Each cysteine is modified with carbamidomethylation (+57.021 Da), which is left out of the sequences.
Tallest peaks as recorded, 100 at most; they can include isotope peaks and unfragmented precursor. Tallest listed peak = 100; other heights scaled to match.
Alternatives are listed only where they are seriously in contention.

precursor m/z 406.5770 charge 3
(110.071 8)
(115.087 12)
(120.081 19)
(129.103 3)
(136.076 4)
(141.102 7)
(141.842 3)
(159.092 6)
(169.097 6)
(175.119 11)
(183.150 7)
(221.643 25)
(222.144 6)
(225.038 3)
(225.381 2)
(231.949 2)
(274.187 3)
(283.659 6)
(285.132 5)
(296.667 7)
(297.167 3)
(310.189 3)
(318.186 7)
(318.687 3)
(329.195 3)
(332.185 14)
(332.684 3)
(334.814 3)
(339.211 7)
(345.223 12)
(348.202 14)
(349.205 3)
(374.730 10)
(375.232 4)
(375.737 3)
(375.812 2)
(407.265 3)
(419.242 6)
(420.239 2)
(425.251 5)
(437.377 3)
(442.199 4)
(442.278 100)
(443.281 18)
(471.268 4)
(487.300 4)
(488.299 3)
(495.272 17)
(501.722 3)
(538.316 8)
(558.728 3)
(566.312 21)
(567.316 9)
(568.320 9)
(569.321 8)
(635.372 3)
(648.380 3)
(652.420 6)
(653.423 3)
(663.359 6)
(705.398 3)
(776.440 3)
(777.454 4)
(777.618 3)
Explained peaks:
immonium H 110.071
immonium F 120.081
a2 141.102
b2 169.097
y1 175.119
y4^2 221.643
y4^2+i 222.144
y2 274.187
b5^2 283.659
HF internal 285.132
b6^2 332.185
b6^2+i 332.684
y3 345.223
PLH internal 348.202
PLH internal+i 349.205
b4 419.242
y4-NH3 425.251
y4 442.278
y4+i 443.281
PLHF internal 495.272
a5 538.316
b5 566.312
b5+i 567.316
y6 652.420
y6+i 653.423
b6 663.359
b7 776.440
Ranked matches: {"APLHFPIPAVR": "99%"}
Precursor error: +0.9 ppm
Bond coverage: 8 of 10
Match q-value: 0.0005
Protein match: Autophagy-related protein 2 homolog B (Atg2b, Q80XK6)
Protein positions: 1536-1546
Organism: Mus musculus
Order not shown by the fragments: A1-P2, L3-H4

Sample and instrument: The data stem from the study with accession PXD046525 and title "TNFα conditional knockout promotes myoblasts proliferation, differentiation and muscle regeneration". This one is from Mus musculus. Recorded for this sample: material: primary myoblasts; genotype: floxed control (Tnf flox); time: 2 days differentiation; extract: cytoplasmic protein fraction. Protease for the digest: trypsin. MS/MS on Orbitrap Exploris 480, fragmentation by HCD.